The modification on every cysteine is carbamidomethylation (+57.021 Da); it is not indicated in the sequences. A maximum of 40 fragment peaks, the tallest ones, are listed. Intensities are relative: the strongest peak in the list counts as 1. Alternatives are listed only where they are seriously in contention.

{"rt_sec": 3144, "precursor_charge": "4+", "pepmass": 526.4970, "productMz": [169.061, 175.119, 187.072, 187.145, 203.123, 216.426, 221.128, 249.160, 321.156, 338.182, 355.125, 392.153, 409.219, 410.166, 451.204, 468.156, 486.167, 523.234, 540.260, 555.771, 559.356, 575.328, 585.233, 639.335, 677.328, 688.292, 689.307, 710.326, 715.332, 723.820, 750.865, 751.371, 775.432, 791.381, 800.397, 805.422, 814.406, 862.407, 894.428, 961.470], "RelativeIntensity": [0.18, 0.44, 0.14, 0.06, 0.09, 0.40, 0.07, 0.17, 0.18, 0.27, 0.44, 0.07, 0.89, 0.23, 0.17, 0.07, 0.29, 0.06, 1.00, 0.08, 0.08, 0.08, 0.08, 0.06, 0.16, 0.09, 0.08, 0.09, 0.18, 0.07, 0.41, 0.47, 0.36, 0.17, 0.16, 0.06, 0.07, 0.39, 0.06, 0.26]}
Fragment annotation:
169.061,b2-H2O
175.119,y1
187.072,b2
321.156,y2-NH3
338.182,y2
355.125,b4-H2O
409.219,y3
486.167,b5-H2O
523.234,y4-NH3
540.260,y4
555.771,y9++
585.233,b6-H2O
639.335,y5
677.328,y11++
688.292,b12-H2O++
723.820,b13-H2O++
750.865,y12++
751.371,y12++ M+1
800.397,y13++
894.428,y15++
Ranking:
- EGEGMVFKDRDEAVMAYR | 99%
Modifications: none
Monoisotopic mass: 2101.9561 Da
Share of listed intensity explained: 64%
Backbone bonds with an ion: 11 of 17
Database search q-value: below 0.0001
Protein match: DNA-directed RNA polymerase subunit beta' (rpoC, Q8DS47)
Position in protein: 511-528
Observed mass: 2101.959 Da
Order taken from the database: E1-G2, G4-M5, K8-D9, R10-A13

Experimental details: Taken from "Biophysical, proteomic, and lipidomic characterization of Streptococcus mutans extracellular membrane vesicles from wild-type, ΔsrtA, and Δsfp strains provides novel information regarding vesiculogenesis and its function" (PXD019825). Organism: Streptococcus mutans serotype C. Enzymatic digestion was performed using trypsin. Which instrument? Q Exactive HF.